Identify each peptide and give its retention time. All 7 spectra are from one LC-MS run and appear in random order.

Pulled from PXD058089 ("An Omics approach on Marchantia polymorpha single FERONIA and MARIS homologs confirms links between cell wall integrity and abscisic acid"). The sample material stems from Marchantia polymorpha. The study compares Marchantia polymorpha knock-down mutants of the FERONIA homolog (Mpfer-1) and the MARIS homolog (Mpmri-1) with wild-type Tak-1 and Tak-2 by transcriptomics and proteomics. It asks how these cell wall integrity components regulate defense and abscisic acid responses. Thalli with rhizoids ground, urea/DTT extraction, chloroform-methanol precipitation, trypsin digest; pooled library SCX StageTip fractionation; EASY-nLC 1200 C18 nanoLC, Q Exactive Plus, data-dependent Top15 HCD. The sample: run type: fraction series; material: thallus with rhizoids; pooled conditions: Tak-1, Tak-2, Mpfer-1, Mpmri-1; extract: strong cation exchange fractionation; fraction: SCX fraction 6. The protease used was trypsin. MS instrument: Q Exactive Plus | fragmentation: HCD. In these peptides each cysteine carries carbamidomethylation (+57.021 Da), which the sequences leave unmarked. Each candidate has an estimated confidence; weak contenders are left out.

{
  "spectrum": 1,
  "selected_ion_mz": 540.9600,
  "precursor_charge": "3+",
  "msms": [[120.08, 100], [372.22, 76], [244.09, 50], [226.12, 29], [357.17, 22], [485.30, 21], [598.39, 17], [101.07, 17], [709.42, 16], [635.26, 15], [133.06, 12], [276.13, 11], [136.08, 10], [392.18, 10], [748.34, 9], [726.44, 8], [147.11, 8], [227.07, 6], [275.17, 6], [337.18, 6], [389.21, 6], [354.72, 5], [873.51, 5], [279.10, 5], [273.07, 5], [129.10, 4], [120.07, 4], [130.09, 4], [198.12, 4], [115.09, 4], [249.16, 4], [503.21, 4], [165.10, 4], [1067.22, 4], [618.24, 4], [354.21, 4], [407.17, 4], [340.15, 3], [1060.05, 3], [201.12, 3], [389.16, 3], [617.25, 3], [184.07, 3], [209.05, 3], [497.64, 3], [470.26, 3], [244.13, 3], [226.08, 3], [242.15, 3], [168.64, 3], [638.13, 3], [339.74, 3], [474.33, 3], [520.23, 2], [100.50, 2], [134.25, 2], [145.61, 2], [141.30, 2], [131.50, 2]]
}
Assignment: DQIYDIFQLLPQK (99%)
What each peak is:
  101.07 immonium Q
  120.08 immonium F
  129.10 y1-H2O
  130.09 y1-NH3
  136.08 immonium Y
  147.11 y1
  198.12 internal PQ-CO
  226.08 b2-H2O
  226.12 internal PQ
  227.07 b2-NH3
  242.15 internal QI
  244.09 b2
  275.17 y2
  276.13 internal FQ
  279.10 internal YD
  340.15 b3-NH3
  354.21 y3-H2O
  357.17 b3
  372.22 y3
  389.21 internal IFQ
  392.18 internal IYD
  485.30 y4
  503.21 b4-NH3
  520.23 b4
  598.39 y5
  617.25 b5-H2O
  618.24 b5-NH3
  635.26 b5
  709.42 y6-NH3
  726.44 y6
  748.34 b6
  873.51 y7
tR = 96.9 min

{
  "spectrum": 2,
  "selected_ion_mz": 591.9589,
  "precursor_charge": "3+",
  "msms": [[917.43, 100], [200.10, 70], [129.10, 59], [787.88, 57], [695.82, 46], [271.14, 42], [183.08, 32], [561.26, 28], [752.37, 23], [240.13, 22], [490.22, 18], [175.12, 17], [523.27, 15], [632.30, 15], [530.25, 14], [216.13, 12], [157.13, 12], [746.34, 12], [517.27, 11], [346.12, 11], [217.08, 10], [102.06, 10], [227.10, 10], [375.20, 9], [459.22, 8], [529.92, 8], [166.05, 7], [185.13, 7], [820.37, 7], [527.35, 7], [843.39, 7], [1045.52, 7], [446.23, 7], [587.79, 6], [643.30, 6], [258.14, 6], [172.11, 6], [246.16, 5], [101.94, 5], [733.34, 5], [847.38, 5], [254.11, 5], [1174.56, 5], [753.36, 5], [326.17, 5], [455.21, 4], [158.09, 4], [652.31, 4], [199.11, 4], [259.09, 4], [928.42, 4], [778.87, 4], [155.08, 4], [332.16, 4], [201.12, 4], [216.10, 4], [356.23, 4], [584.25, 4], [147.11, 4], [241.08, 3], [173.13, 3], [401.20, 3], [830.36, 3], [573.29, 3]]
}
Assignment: AQAISEEKPSSEAGVDR (99%)
What each peak is:
  102.06 immonium E
  157.13 internal AI-CO
  158.09 y1-NH3
  172.11 a2
  173.13 internal IS-CO
  175.12 y1
  183.08 b2-NH3
  185.13 internal AI
  200.10 b2
  201.12 internal IS
  217.08 internal SE
  240.13 internal EK-H2O
  241.08 internal EE-H2O
  254.11 b3-NH3
  258.14 internal EK
  259.09 internal EE
  271.14 b3
  346.12 internal SEE
  401.20 internal AISE
  446.23 y4
  459.22 y9 2+
  517.27 y5
  523.27 y10 2+
  587.79 y11 2+
  643.30 y12-H2O 2+
  652.31 y12 2+
  695.82 y13 2+
  733.34 y7
  752.37 y14 2+
  778.87 y15-H2O 2+
  787.88 y15 2+
  820.37 y8
  917.43 y9
  1045.52 y10
  1174.56 y11
Another precursor seems to contribute: SKPEVEEETNAADEAR/3 at m/z 592.28, with b2 216.13, y2 246.16, y3 375.20, y4 490.22, y5 561.26, y6 632.30, y7 746.34, y8 847.38, b8 928.42
tR = 30.9 min

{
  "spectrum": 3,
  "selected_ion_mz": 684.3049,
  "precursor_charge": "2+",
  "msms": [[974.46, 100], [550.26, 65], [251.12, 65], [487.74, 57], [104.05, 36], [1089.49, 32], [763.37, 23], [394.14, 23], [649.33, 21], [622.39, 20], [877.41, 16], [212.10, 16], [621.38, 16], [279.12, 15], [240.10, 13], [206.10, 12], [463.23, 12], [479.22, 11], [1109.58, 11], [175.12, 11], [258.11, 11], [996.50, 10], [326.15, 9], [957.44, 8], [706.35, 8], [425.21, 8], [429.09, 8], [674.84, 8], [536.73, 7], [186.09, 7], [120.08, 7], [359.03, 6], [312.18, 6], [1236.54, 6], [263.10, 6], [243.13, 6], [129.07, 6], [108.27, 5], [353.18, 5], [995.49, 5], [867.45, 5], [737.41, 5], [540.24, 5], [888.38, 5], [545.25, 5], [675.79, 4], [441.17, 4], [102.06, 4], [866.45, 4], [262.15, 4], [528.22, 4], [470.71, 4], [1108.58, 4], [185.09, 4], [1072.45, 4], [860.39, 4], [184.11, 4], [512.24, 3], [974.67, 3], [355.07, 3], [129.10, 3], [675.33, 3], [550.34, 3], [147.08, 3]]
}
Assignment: MFDPNNVSSNSR (99%)
What each peak is:
  104.05 immonium M
  120.08 immonium F
  175.12 y1
  184.11 internal PN-CO
  212.10 internal PN
  251.12 a2
  262.15 y2
  263.10 internal FD
  279.12 b2
  326.15 internal PNN
  394.14 b3
  425.21 internal PNNV
  441.17 internal DPNN
  463.23 y4
  479.22 y9-NH3 2+
  487.74 y9 2+
  512.24 internal PNNVS
  536.73 y10-NH3 2+
  545.25 y10 2+
  550.26 y5
  649.33 y6
  675.79 p-NH3 2+
  763.37 y7
  860.39 y8-NH3
  877.41 y8
  957.44 y9-NH3
  974.46 y9
  1089.49 y10
tR = 43.8 min

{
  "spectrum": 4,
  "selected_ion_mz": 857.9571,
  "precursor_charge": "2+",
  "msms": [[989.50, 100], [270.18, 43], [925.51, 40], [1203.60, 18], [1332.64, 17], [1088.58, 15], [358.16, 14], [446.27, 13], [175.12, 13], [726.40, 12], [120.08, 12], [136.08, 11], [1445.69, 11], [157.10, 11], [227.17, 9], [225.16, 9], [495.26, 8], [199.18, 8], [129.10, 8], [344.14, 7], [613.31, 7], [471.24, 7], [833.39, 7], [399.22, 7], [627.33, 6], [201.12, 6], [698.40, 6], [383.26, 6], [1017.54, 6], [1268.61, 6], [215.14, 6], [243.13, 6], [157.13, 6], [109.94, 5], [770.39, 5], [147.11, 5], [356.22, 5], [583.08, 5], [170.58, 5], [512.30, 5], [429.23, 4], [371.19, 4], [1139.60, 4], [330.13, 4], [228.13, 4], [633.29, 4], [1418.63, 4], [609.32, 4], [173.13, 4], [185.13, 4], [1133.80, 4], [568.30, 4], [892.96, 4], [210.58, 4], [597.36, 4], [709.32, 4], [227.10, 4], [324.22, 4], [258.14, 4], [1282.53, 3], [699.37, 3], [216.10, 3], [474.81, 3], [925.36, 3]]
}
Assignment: GVLLEDVPALM(ox)DGLTR (99%)
What each peak is:
  129.10 a2
  157.10 b2
  157.13 internal AL-CO
  175.12 y1
  185.13 internal AL
  199.18 internal LL-CO
  215.14 internal LT
  227.17 internal LL
  243.13 internal LE
  270.18 b3
  344.14 internal EDV
  356.22 internal LLE
  358.16 internal LED
  383.26 b4
  446.27 y4
  471.24 internal LLED
  495.26 y9 2+
  512.30 b5
  609.32 b6-H2O
  627.33 b6
  698.40 a7
  726.40 b7
  925.51 y9-CH4SO
  989.50 y9
  1088.58 y10
  1139.60 y11-CH4SO
  1203.60 y11
  1332.64 y12
tR = 96.2 min

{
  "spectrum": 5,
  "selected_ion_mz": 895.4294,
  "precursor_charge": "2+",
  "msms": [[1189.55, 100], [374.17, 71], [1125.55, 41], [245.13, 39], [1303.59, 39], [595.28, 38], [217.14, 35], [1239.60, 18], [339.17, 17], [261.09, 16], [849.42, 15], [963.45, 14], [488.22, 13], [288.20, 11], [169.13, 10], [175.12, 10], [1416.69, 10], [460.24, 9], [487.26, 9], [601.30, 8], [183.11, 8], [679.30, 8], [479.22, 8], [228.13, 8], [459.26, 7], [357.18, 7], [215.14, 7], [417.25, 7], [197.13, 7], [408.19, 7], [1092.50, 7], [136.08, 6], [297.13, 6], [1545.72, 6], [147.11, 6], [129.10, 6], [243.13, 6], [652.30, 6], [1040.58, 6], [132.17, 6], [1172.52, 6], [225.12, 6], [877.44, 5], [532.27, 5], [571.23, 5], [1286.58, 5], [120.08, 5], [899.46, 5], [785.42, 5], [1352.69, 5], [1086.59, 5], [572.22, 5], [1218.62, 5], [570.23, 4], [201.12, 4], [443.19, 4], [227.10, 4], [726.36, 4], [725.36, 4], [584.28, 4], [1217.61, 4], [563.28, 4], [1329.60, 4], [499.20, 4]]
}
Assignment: IMEINPENGIM(ox)DELR (99%)
What each peak is:
  175.12 y1
  215.14 internal EI-CO
  217.14 a2
  225.12 internal EI-H2O
  227.10 internal PE
  228.13 internal IN
  243.13 internal EI
  245.13 b2
  261.09 internal ME
  288.20 y2
  339.17 internal EIN-H2O
  357.18 internal EIN
  374.17 b3
  417.25 y3
  459.26 a4
  487.26 b4
  488.22 internal MEIN
  532.27 y4
  563.28 y10-CH4SO 2+
  584.28 b5-NH3
  595.28 y10 2+
  601.30 b5
  652.30 y11 2+
  679.30 y5
  849.42 y7
  899.46 y8-CH4SO
  963.45 y8
  1092.50 y9
  1125.55 y10-CH4SO
  1172.52 y10-NH3
  1189.55 y10
  1239.60 y11-CH4SO
  1303.59 y11
  1416.69 y12
  1545.72 y13
tR = 80.3 min

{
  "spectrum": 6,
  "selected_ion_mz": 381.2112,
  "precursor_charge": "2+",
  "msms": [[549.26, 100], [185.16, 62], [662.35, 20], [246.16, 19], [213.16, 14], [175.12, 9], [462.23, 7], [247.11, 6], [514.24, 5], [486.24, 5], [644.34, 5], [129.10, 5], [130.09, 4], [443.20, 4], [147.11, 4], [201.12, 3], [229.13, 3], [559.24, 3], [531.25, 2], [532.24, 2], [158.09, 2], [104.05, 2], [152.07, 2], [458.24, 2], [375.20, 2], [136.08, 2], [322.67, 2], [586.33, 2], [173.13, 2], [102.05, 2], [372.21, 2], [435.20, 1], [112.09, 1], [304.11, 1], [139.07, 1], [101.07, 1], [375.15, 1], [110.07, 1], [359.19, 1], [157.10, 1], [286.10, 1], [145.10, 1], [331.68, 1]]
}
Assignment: VLSSEAR (99%)
What each peak is:
  102.05 immonium E
  112.09 immonium R-NH3
  158.09 y1-NH3
  173.13 internal LS-CO
  175.12 y1
  185.16 a2
  201.12 internal LS
  213.16 b2
  229.13 y2-NH3
  246.16 y2
  286.10 internal SSE-H2O
  304.11 internal SSE
  322.67 y6-H2O 2+
  331.68 y6 2+
  372.21 p-H2O 2+
  375.15 internal SSEA
  375.20 y3
  462.23 y4
  531.25 y5-H2O
  532.24 y5-NH3
  549.26 y5
  644.34 y6-H2O
  662.35 y6
tR = 9.7 min

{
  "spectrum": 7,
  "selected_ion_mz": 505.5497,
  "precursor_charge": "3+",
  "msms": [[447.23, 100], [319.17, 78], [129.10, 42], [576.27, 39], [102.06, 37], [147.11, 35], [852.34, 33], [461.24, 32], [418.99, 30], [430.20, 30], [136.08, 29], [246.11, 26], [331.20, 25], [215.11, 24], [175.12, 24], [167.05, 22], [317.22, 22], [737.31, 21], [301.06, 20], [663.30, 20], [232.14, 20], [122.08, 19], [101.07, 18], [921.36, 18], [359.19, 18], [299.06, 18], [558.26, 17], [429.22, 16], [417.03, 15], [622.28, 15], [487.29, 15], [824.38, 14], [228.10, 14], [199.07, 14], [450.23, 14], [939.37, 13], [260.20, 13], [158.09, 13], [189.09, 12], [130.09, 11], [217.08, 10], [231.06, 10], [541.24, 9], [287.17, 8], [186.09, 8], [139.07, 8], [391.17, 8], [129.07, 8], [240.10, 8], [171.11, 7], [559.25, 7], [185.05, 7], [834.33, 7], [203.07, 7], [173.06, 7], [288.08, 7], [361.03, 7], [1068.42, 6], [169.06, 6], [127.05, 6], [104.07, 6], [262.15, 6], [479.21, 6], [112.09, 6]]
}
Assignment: KSAYGDDDSEQSGR (99%)
What each peak is:
  101.07 immonium Q
  102.06 immonium E
  112.09 immonium R-NH3
  136.08 immonium Y
  158.09 y1-NH3
  173.06 internal GD
  175.12 y1
  185.05 internal DS-H2O
  189.09 internal SE-CO
  199.07 internal SE-H2O
  203.07 internal DS
  215.11 y2-NH3
  217.08 internal SE
  231.06 internal DD
  232.14 y2
  287.17 b3
  288.08 internal GDD
  319.17 y3
  429.22 y4-H2O
  430.20 y4-NH3
  447.23 y4
  450.23 b4
  558.26 y5-H2O
  576.27 y5
  622.28 b6
  663.30 y6
  737.31 b7
  834.33 b8-H2O
  852.34 b8
  921.36 b9-H2O
  939.37 b9
  1068.42 b10
tR = 10.1 min